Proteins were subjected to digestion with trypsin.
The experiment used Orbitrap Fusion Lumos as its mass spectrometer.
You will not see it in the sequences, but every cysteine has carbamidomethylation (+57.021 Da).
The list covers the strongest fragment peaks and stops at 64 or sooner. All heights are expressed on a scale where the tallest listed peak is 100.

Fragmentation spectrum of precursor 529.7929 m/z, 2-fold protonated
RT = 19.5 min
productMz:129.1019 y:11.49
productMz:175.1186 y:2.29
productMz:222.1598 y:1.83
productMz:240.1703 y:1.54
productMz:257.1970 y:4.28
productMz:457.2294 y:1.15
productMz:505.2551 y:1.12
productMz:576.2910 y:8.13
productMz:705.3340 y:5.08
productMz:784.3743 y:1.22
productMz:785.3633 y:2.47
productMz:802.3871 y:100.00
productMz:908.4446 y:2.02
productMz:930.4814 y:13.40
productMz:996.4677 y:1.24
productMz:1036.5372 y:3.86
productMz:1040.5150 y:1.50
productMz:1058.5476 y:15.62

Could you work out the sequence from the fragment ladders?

Given a precursor m/z of 529.7929 and a charge of 2+, the neutral mass equals 1057.571 Da.

Here is the y series, read from the C-terminus and starting from water plus a proton (19.018):
y1 175.1186: +156.1008 = R
y 505.2551: +330.1365 = a gap that this step does not resolve
y 576.2910: +71.0359 = A
y 705.3340: +129.0430 = E
y 802.3871: +97.0531 = P
y 930.4814: +128.0943 = K
From the last y ion to the intact peptide (MH+): 128.10 = K

That gives KKPEA<gap 330.1365>R; these steps do not settle the rest.

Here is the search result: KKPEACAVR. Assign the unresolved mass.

330.1365: C[+57.0215]AV, 330.136 by calculation
Peptide mass: 1057.570 Da (calculated).

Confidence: 99%
Peak labels:
- 175.1186: y1
- 505.2551: y4
- 576.2910: y5
- 705.3340: y6
- 802.3871: y7
- 930.4814: y8
- 257.1970: b2
- 784.3743: y7-H2O
- 785.3633: y7-NH3
- 457.2294: y8-NH3++
- 240.1703: b2-NH3